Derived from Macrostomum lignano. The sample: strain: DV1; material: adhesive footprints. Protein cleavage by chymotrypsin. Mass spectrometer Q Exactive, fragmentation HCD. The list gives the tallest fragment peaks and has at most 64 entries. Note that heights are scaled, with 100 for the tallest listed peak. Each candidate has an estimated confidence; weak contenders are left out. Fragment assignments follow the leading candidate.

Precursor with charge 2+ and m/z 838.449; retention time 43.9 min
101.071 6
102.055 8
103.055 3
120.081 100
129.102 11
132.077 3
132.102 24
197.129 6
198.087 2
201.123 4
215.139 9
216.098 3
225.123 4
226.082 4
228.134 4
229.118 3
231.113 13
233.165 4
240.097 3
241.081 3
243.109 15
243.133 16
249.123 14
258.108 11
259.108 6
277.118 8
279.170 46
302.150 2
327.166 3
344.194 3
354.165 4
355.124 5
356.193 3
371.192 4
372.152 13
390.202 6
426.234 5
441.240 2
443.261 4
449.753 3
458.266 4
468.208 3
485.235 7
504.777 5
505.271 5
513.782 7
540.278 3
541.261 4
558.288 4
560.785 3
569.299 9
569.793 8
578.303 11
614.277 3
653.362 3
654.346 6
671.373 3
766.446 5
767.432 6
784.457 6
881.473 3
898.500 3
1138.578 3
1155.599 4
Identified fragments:
y1 132.10
y2 279.17
b2 216.10
b3 344.19
b4 443.26
b5 558.29
b6 671.37
b7 784.46
b8 898.50
b8++ 449.75
b9++ 513.78
b10 1155.60
b10++ 578.30
y3-H2O 390.20
b2-H2O 198.09
b3-NH3 327.17
b4-NH3 426.23
b5-H2O 540.28
b5-NH3 541.26
b6-H2O 653.36
b6-NH3 654.35
b7-H2O 766.45
b7-NH3 767.43
b8-NH3 881.47
b8-NH3++ 441.24
b9-H2O++ 504.78
b9-NH3++ 505.27
b10-NH3 1138.58
b10-H2O++ 569.30
b10-NH3++ 569.79
a1 101.07
int(DL-CO) 201.12
int(EI-CO) 215.14
int(EI-H2O) 225.12
int(LN) 228.13
int(DL) 229.12
int(QE-H2O) 240.10
int(NQ) 243.11
int(EI) 243.13
int(EF-CO) 249.12
int(QE) 258.11
int(EF-H2O) 259.11
int(EF) 277.12
int(LNQ) 356.19
int(QEI) 371.19
int(NQE) 372.15
int(LNQE) 485.24
imm(E) 102.06
imm(F) 120.08
ID: QSKVDLLNQEIEFL [0.99]
PTMs: none | Molecular formula: C75H122N18O25 | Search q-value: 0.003 | Source protein: Keratin, type II cytoskeletal 2 epidermal (KRT2, P35908) | Organism: Homo sapiens | Neutral mass: 1674.883 Da